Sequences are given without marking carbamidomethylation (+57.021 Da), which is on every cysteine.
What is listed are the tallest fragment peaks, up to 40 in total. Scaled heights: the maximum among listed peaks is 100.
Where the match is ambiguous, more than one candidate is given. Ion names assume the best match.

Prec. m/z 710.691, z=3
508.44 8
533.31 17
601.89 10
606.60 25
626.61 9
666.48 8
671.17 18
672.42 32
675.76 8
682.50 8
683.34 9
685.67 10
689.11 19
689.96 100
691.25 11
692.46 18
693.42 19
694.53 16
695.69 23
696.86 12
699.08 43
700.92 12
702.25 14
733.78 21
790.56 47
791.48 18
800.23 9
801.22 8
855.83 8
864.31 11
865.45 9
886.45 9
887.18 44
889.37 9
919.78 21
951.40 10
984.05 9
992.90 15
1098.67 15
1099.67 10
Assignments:
* 533.31 = y4+
* 790.56 = y7+
* 1098.67 = b9+
* 606.60 = b10++
* 671.17 = b11++
* 864.31 = b15++
* 992.90 = b17++
* 672.42 = y12-H2O++
* 791.48 = y7+ M+1
* 1099.67 = b9+ M+1
Plausible peptides:
1) [Carbamyl]-VKLEQQVDDLEGSLEQEK (0.30)
2) VK[Carbamyl]LEQQVDDLEGSLEQEK (0.05)
3) something unlisted (0.65)
Neutral mass: 2129.051 Da

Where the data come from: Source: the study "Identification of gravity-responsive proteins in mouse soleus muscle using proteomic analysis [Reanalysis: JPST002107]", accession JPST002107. The sample derives from Mus musculus. The sample: strain: C57BL/6J; material: soleus muscle; treatment: hindlimb unloading. The enzyme used for digestion was trypsin. Instrument used: LTQ Orbitrap Elite. Expect fragment mass errors of up to 0.5 m/z.